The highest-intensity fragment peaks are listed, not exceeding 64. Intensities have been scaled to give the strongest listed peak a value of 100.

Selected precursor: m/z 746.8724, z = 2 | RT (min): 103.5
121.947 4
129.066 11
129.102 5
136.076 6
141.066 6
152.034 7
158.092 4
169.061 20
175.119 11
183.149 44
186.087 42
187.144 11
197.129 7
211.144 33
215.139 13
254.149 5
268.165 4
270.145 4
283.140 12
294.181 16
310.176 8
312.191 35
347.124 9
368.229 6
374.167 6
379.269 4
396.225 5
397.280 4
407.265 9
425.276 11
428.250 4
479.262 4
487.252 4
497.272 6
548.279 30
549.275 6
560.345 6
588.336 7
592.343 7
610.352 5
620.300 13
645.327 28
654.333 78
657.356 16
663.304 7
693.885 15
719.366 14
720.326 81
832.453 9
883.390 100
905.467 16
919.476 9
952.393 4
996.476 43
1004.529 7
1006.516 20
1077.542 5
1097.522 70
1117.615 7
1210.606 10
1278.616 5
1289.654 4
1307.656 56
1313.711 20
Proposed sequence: GQPLTLYGDGSQTR
How sure: almost certain
Could also be: nothing close
Mods: none | Molecular formula: C63H101N19O23 | Calculated mass: 1491.7318 Da | Stretches of unproven order: G1-Q2, G10-T13
Labelled peaks:
  136.076 imm(Y)
  158.092 a2
  169.061 b2-NH3
  175.119 y1
  183.149 internal PL-CO
  186.087 b2
  187.144 internal LT-CO
  197.129 internal LT-H2O
  211.144 internal PL
  215.139 internal LT
  283.140 b3
  294.181 internal PLT-H2O
  312.191 internal PLT
  368.229 a4
  374.167 internal GSQT
  396.225 b4
  425.276 internal PLTL
  479.262 b5-H2O
  497.272 b5
  548.279 y5
  549.275 y5 iso1
  588.336 internal PLTLY
  592.343 b6-H2O
  610.352 b6
  645.327 y12-H2O²⁺
  654.333 y12²⁺
  663.304 y6
  720.326 y7
  883.390 y8
  996.476 y9
  1097.522 y10
  1210.606 y11
  1289.654 y12-H2O
  1307.656 y12

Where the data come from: Digestion protease: trypsin. Mass spectrometer: Q Exactive. Fragmentation method: HCD.